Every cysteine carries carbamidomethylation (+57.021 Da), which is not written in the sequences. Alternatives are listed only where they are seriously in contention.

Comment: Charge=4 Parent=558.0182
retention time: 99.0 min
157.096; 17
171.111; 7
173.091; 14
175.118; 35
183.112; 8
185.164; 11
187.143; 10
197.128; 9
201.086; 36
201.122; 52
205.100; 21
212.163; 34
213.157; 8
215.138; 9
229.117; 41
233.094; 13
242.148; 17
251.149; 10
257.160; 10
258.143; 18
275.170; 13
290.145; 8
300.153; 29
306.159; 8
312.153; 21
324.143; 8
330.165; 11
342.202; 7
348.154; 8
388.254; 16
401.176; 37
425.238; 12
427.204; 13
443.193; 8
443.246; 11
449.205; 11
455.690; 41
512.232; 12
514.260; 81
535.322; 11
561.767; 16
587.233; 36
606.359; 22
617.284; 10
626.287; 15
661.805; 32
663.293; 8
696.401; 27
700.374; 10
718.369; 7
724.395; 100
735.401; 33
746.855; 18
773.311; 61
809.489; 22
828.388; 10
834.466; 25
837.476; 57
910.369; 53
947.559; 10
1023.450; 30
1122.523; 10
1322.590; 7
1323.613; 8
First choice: IDITMYGIAEVLHWCHDR
Confidence in the match: 99%
Elemental formula: C99H149N27O28S2
Theoretical neutral mass: 2228.0507 Da
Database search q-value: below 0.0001
Source protein: Uncharacterized protein (NITMOv2_0363, A0A0K2G7F4)
Position in protein: 7-24
Organism: Nitrospira moscoviensis
Order taken from the database: I1-D2, G7-I8
Peak annotations: 175.118: y1; 290.145: y2; 427.204: y3; 587.233: y4; 773.311: y5; 910.369: y6; 455.690: y6++; 1023.450: y7; 512.232: y7++; 1122.523: y8; 561.767: y8++; 626.287: y9++; 1322.590: y10; 661.805: y10++; 746.855: y12++; 828.388: y13++; 229.117: b2; 342.202: b3; 443.246: b4; 205.100: y3-H2O++; 617.284: y9-H2O++; 425.238: b4-H2O; 201.122: a2; 171.111: int(GI); 173.091: int(AE-CO); 185.164: int(VL-CO); 187.143: int(IT-CO); 197.128: int(IT-H2O); 201.086: int(AE); 213.157: int(VL); 215.138: int(IT); 233.094: int(TM); 242.148: int(GIA); 251.149: int(LH); 300.153: int(AEV); 312.153: int(DIT-H2O); 324.143: int(HW); 330.165: int(DIT)
Another precursor seems to contribute: REDIPLLVEAFLQK, charge 3, m/z 557.65; its peaks: 275.170: y2; 388.254: y3; 401.176: b3; 514.260: b4; 535.322: y4; 606.359: y5; 724.395: b6; 735.401: y6; 834.466: y7; 837.476: b7

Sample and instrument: Material from Nitrospira moscoviensis was analysed. Recorded for this sample: run type: fraction series; strain: M-1; genome: NZ_CP011801.1; material: cells; medium: NOB mineral salts medium with nitrite; setting: membrane bioreactor, steady state; extract: soluble protein fraction, high pH reversed-phase fractionated; fraction: high pH fraction 6. The protease here was trypsin. The instrument used was Q Exactive.